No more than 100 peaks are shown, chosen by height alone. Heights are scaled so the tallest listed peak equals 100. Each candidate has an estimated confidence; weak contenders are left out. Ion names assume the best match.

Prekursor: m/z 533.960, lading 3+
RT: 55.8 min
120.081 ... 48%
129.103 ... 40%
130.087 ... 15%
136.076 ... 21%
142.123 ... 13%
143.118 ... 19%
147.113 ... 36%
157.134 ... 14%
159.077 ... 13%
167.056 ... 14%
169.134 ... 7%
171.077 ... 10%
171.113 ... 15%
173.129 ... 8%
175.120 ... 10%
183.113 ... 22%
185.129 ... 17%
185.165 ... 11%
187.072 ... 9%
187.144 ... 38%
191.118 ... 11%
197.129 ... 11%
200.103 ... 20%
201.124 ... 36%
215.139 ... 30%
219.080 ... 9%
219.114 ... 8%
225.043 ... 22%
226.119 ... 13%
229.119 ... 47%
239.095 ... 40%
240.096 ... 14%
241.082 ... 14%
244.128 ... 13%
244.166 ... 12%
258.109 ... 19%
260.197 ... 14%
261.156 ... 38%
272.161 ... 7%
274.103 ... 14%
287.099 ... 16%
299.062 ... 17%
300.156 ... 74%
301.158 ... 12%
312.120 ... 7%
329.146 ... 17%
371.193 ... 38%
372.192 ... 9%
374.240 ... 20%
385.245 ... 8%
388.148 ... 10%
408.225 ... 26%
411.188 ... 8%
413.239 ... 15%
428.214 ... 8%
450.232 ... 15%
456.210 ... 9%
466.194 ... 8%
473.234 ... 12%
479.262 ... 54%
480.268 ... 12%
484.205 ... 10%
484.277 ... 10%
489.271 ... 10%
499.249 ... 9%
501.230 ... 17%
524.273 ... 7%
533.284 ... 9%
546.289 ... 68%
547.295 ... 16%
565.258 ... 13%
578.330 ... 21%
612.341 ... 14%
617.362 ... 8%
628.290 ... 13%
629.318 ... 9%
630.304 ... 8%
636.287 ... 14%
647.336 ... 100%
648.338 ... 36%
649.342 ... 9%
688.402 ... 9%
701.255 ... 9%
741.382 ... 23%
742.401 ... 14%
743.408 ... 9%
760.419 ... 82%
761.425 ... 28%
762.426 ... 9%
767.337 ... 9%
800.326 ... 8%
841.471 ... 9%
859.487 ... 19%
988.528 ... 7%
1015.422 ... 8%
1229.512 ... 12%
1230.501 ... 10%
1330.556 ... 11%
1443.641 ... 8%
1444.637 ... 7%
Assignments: 147.11: y1, 260.20: y2, 374.24: y3, 489.27: y4, 546.29: y5, 647.34: y6, 760.42: y7, 859.49: y8, 988.53: y9, 229.12: b2, 300.16: b3, 413.24: b4, 484.28: b5, 612.34: b6, 741.38: b7, 129.10: y1-H2O, 130.09: y1-NH3, 630.30: y6-NH3, 841.47: y8-H2O, 201.12: a2, 272.16: a3, 385.25: a4, 274.10: int TGD, 287.10: int GDN, 329.15: int AQE, 371.19: int DALA, 388.15: int TGDN, 428.21: int AQEV, 301.16: b3 13C, 547.30: y5 13C, 648.34: y6 13C, 649.34: y6 13C2, 761.43: y7 13C, 762.43: y7 13C2
Peptide candidates:
1. IDALAQEVLTGDNLK, secure
Modified residues: none | Elemental formula: C69H118N18O25 | Theoretical neutral mass: 1598.8516 Da | Explained intensity: 47%

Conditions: Proteins were subjected to digestion with trypsin. Dissociation method: HCD.